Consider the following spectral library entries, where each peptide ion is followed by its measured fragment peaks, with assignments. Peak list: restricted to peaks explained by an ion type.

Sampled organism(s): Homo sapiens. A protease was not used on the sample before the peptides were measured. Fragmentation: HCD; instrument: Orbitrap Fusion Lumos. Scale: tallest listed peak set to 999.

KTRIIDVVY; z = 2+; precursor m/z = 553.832
826.516 : 999 = b7 / 413.761 : 561 = b7 2+ / 925.584 : 441 = b8 / 727.447 : 416 = b6 / 182.081 : 341 = y1 / 463.296 : 280 = b8 2+ /
364.227 : 212 = b6 2+ / 281.150 : 148 = y2 / 136.076 : 117 = immonium Y / 897.589 : 108 = a8 / 612.420 : 70 = b5 / 809.491 : 60 = b7-NH3 /
798.521 : 57 = a7 / 355.713 : 49 = b6-NH3 2+ / 355.221 : 36 = b6-H2O 2+ / 978.564 : 35 = y8 / 710.421 : 34 = b6-NH3 / 215.103 : 26 = internal-DV /
171.149 : 25 = internal-VV-CO / 187.108 : 24 = internal-DV-CO / 709.437 : 24 = b6-H2O / 199.144 : 23 = internal-VV / 405.249 : 23 = b7-NH3 2+ / 404.756 : 23 = b7-H2O 2+ /
908.559 : 20 = b8-NH3 / 454.290 : 20 = b8-H2O 2+
Assignment confidence: very high

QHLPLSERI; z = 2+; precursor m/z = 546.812
714.414 : 999 = y6 / 249.098 : 462 = b2-NH3 / 537.806 : 315 = parent-H2O 2+ / 827.500 : 293 = y7 / 362.182 : 160 = b3-NH3 / 248.114 : 145 = b2-H2O /
379.209 : 140 = b3 / 266.125 : 130 = b2 / 132.102 : 90 = y1 / 361.198 : 73 = b3-H2O / 481.264 : 69 = b8 2+ / 504.278 : 53 = y4 /
217.082 : 50 = internal-SE / 110.071 : 49 = immonium H
Assignment confidence: very high